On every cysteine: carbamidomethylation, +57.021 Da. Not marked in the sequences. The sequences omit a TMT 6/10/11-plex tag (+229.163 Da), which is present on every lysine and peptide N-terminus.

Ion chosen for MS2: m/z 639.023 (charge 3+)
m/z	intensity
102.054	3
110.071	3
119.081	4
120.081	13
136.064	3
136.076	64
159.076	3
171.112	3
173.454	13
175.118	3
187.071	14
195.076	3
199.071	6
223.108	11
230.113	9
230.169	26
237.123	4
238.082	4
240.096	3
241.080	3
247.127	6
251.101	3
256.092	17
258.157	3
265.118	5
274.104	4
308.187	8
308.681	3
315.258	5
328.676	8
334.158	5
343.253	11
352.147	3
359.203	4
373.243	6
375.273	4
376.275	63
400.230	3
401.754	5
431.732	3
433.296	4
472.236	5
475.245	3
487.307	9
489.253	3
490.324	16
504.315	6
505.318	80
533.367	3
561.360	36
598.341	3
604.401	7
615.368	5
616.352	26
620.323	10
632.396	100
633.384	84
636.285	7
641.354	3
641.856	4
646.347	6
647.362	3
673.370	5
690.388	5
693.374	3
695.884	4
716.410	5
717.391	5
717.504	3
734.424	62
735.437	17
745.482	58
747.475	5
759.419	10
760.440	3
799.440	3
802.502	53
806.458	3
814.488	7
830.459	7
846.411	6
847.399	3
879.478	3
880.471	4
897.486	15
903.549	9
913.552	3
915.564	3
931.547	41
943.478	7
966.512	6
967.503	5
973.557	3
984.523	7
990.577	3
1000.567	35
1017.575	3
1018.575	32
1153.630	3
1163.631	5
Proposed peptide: LFAALGESYTQEK (99%)
Calculated mass: 1914.0504 Da | Explained intensity: 72% | Backbone bonds with an ion: 11 of 12 | Stretches of unproven order: T10-Q11
Fragment ions:
- 632.40: b4
- 505.32: y2
- 136.08: Imm-Y
- 376.28: y1
- 734.42: y4
- 745.48: b5
- 802.50: b6
- 931.55: b7
- 561.36: b3
- 1000.57: b8-H2O
- 1018.58: b8
- 616.35: y3-NH3
- 230.17: whole tag
- 256.09: GES-H2O internal
- 490.32: b2
- 897.49: y5
- 187.07: GE internal
- 120.08: Imm-F
- 343.25: b1
- 223.11: SY-CO internal
- 487.31: y2-H2O
- 903.55: a7
- 230.11: TQ internal
- 308.19: y3-H2O++
- 984.52: y6
- 604.40: a4
- 966.51: y6-H2O
- 265.12: YT internal
- 717.39: y4-NH3
- 716.41: y4-H2O
- 315.26: a1
- 615.37: y3-H2O
- 1163.63: b9-H2O
- 237.12: YT-CO internal
- 274.10: GES internal
- 359.20: y4-NH3++
- 879.48: y5-H2O
- 352.15: SYT internal
- 990.58: a8
- 533.37: a3
- 102.05: Imm-E
- 308.68: y3-NH3++
- 251.10: SY internal
- 159.08: GE-CO internal
- 171.11: LG internal

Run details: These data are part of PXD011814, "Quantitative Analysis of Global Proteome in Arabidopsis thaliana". The sample comes from Arabidopsis thaliana. The sample: material: seedling. The peptides result from digestion with trypsin. Data were collected with HCD fragmentation on Q Exactive.